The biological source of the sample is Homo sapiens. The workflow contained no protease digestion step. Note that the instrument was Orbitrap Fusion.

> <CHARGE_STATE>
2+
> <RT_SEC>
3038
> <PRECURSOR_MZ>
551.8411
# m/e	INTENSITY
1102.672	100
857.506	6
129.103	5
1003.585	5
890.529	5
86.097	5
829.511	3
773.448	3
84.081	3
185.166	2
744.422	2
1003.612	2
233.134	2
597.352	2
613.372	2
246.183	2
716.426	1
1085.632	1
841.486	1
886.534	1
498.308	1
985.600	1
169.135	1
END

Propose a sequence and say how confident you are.
1) VLNNRFIKV | 99%

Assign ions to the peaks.
84.081  imm K-NH3
86.097  imm L/I
185.166  a2
246.183  y2
597.352  b5
716.426  a6
744.422  b6
829.511  a7
857.506  b7
890.529  y7
985.600  b8
1003.612  y8

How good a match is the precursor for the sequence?
The theoretical value, m/z 551.8402, yields a relative error of +1.6 ppm.

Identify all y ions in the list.
y2, y7 and y8.

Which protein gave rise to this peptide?
RNA-binding protein 26 (RBM26, Q5T8P6), residues 593 to 601.

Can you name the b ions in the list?
b5, b6, b7 and b8.